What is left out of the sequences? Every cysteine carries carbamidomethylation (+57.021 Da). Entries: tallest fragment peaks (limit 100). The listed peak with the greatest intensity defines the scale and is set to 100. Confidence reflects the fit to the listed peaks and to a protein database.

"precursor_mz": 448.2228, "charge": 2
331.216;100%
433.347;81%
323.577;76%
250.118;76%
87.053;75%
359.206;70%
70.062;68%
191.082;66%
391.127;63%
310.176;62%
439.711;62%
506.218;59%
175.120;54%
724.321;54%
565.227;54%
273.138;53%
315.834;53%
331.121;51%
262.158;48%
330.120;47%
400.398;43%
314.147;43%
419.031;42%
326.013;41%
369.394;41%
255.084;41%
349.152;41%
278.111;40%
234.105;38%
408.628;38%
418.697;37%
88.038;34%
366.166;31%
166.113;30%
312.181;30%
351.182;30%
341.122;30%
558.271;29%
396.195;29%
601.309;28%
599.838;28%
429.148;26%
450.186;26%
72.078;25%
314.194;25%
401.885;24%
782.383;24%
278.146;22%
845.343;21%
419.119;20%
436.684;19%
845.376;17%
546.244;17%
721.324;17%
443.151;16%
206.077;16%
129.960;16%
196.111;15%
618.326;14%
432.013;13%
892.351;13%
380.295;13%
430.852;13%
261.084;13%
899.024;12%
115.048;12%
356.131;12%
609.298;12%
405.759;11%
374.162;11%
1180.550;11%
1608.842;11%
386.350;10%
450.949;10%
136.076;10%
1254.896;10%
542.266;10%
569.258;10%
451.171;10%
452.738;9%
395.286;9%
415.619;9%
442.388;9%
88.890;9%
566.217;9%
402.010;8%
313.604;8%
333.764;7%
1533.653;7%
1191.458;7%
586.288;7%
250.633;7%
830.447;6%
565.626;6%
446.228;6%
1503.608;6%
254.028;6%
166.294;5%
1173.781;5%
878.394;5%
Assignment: NYATDRR - likely, 75% or something unlisted - unlikely, 25%
Neutral mass: 894.431 Da
Fragment annotation: 88.04 [D immonium] | 136.08 [Y immonium] | 175.12 [y(1)] | 250.12 [a(2)] | 261.08 [b(2)-NH3] | 278.11 [b(2)] | 314.19 [y(2)-NH3] | 331.22 [y(2)] | 349.15 [b(3)] | 439.71 [prec-NH3++] | 565.23 [b(5)] | 601.31 [y(5)-NH3] | 618.33 [y(5)] | 721.32 [b(6)]

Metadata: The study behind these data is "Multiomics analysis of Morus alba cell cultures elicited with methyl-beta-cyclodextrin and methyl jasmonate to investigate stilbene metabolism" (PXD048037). Sample organism: Morus alba. Conditions of this sample: material: suspension culture cells; extract: total protein, phenol extraction, tryptic digest. The peptides result from digestion with trypsin. Instrument: 6550 iFunnel Q-TOF LC/MS, CID.